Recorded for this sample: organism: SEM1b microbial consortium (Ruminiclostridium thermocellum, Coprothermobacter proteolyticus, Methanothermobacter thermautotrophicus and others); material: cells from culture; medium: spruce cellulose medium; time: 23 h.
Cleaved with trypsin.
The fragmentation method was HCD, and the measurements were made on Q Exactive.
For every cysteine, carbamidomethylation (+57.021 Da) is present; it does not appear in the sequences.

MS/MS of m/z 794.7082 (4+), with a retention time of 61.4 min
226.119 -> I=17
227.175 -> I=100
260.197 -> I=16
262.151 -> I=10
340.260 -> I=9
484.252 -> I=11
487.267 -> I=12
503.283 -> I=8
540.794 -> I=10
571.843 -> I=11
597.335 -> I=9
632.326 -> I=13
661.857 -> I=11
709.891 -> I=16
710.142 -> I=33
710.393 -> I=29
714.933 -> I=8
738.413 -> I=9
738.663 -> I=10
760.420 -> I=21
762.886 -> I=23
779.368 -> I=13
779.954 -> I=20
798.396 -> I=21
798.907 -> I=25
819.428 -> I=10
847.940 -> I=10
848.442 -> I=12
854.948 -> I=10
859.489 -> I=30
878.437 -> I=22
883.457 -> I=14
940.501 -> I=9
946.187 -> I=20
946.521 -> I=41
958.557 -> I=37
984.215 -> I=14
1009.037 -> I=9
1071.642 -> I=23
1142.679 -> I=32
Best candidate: LILPQQQTIRDILESDAVAIVVKENELK
Conf.: highly likely, 90%
PTMs: none | Error: +5.4 ppm | Share of listed intensity explained: 60% | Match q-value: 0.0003 | Precursor neutral mass: 3174.804 Da | Order not fixed by the main ion series: P4-V18, N25-E26, L27-K28
Ions assigned:
226.119 -> I=17 internal PQ
227.175 -> I=100 b2+
260.197 -> I=16 y2+
262.151 -> I=10 ?
340.260 -> I=9 b3+
484.252 -> I=11 ?
487.267 -> I=12 ?
503.283 -> I=8 y4+
540.794 -> I=10 ?
571.843 -> I=11 y10++
597.335 -> I=9 ?
632.326 -> I=13 y5+
661.857 -> I=11 ?
709.891 -> I=16 y25++++
710.142 -> I=33 y25++++ isotope
710.393 -> I=29 y25++++ 2nd isotope
714.933 -> I=8 ?
738.413 -> I=9 ?
738.663 -> I=10 ?
760.420 -> I=21 y6+
762.886 -> I=23 ?
779.368 -> I=13 ?
779.954 -> I=20 ?
798.396 -> I=21 ?
798.907 -> I=25 ?
819.428 -> I=10 ?
847.940 -> I=10 ?
848.442 -> I=12 ?
854.948 -> I=10 ?
859.489 -> I=30 y7+
878.437 -> I=22 ?
883.457 -> I=14 ?
940.501 -> I=9 ?
946.187 -> I=20 y25+++
946.521 -> I=41 y25+++ isotope
958.557 -> I=37 y8+
984.215 -> I=14 ?
1009.037 -> I=9 ?
1071.642 -> I=23 y9+
1142.679 -> I=32 y10+